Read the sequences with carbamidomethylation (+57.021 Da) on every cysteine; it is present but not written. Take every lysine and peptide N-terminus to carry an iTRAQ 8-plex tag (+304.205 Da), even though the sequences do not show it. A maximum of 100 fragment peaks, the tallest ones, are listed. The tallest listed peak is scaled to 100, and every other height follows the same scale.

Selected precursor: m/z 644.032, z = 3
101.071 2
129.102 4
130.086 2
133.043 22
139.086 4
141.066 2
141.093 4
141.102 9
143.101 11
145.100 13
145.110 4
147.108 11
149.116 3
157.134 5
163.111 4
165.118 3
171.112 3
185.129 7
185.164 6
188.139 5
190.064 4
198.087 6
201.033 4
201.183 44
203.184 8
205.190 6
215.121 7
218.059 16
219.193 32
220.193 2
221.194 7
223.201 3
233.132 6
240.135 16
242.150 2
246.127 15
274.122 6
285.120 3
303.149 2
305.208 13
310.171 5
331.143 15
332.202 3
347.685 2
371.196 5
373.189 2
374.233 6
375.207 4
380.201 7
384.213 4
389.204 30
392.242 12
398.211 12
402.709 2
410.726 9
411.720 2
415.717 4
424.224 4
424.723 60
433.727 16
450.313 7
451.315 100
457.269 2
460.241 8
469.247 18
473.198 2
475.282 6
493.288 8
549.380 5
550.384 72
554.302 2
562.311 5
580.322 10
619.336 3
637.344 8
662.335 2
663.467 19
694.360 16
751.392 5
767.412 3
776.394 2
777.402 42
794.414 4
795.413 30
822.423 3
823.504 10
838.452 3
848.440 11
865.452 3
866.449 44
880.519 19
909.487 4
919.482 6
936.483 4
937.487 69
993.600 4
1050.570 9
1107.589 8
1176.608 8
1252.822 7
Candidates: {"STSGGTAALGCLVK": 0.99}
PTMs: only the fixed ones; Elemental formula: C68[13C]14H144N22[15N]2O26S; Share of listed intensity explained: 55%; Bond coverage: 13 of 13; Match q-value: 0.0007
Peak labels: 133.043 Imm-C(cam) | 157.134 int AL-CO | 171.112 int LG | 185.129 int AL | 190.064 int GC-CO | 218.059 int GC | 242.150 int ALG | 246.127 int CL-CO | 274.122 int CL | 331.143 int LGC | 373.189 int CLV | 392.242 b1 | 451.315 y1 | 475.282 b2-H2O | 493.288 b2 | 550.384 y2 | 562.311 b3-H2O | 580.322 b3 | 619.336 b4-H2O | 637.344 b4 | 663.467 y3 | 694.360 b5 | 767.412 a6 | 777.402 b6-H2O | 795.413 b6 | 823.504 y4 | 838.452 a7 | 848.440 b7-H2O | 866.449 b7 | 880.519 y5 | 909.487 a8 | 919.482 b8-H2O | 937.487 b8 | 993.600 y6 | 1050.570 b9 | 1107.589 b10

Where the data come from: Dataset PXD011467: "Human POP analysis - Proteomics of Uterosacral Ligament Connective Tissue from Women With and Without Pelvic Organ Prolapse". Organism(s): Homo sapiens. Proteolysis: trypsin. Analysis was carried out on Q Exactive.